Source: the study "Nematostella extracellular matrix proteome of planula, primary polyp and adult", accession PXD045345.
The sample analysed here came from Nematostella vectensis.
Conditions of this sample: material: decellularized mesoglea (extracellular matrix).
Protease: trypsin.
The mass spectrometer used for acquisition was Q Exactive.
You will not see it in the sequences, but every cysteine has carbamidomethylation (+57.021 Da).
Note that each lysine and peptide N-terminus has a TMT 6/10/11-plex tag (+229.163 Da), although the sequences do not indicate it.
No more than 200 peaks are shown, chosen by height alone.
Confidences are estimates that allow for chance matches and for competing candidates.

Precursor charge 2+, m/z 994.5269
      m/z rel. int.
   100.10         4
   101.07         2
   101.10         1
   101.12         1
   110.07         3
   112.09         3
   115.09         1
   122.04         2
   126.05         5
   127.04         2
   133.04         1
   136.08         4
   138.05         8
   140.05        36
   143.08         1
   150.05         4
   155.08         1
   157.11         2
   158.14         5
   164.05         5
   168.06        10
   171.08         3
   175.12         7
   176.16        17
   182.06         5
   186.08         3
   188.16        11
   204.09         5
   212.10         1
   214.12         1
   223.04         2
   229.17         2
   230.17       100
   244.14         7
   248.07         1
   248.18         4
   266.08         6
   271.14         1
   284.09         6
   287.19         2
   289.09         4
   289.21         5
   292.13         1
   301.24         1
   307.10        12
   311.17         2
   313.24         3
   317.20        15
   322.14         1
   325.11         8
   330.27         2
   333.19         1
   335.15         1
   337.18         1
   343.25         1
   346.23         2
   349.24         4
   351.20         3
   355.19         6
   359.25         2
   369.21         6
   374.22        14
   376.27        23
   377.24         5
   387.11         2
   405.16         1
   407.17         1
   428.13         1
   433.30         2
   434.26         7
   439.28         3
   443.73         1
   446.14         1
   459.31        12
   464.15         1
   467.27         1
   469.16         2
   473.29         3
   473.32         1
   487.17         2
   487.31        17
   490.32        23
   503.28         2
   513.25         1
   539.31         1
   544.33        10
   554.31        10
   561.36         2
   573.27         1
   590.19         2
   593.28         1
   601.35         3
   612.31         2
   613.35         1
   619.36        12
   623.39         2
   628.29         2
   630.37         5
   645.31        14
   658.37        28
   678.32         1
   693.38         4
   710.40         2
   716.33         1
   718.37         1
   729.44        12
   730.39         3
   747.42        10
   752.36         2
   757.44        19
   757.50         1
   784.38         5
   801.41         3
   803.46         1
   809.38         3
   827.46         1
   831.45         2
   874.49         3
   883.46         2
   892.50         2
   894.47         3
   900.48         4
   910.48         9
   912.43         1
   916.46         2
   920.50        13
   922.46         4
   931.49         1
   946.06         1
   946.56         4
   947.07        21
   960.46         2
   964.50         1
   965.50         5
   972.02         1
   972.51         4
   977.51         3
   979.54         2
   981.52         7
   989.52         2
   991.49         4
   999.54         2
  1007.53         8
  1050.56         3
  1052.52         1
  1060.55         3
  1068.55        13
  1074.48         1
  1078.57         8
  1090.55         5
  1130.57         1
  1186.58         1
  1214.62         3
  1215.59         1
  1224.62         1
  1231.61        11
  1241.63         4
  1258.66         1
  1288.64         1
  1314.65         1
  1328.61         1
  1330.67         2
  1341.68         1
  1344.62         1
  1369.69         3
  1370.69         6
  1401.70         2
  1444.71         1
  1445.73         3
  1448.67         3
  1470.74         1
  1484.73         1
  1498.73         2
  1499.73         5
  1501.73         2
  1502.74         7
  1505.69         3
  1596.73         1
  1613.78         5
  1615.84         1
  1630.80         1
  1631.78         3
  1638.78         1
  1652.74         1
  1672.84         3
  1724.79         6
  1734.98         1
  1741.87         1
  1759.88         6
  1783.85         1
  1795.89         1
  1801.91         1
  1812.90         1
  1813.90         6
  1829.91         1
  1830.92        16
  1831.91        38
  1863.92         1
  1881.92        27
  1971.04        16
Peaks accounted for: 101.07 (immonium Q), 136.08 (immonium Y), 230.17 (cleaved tag), 271.14 (int(GNV)), 289.21 (a1), 317.20 (b1), 322.14 (int(YSA)), 346.23 (a2), 359.25 (y1-17), 374.22 (b2), 376.27 (y1), 459.31 (a3), 473.29 (y2-17), 487.31 (b3), 490.32 (y2), 544.33 (b4), 601.35 (y3-18), 619.36 (y3), 630.37 (a5), 658.37 (b5), 729.44 (a6), 730.39 (y4-17), 747.42 (y4), 757.44 (b6), 892.50 (a7), 910.48 (y5), 920.50 (b7), 964.50 (y6-17), 979.54 (a8), 981.52 (y6), 989.52 (b8-18), 1007.53 (b8), 1060.55 (b9-18), 1068.55 (y7), 1078.57 (b9), 1231.61 (y8), 1241.63 (b10), 1330.67 (y9), 1369.69 (b11), 1444.71 (y10), 1470.74 (a12), 1484.73 (y11-17), 1498.73 (b12), 1501.73 (y11)
Candidates:
  SGLGNVYSAYQENK | 0.99
Modifications: only the fixed ones
Chemical formula: C82[13C]8H140N20[15N]2O28
Calculated monoisotopic mass: 1987.0417 Da
Precursor mass error: -1.2 ppm
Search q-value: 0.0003
Protein's organism: Nematostella vectensis
Observed mass: 1987.039 Da
Stretches of unproven order: none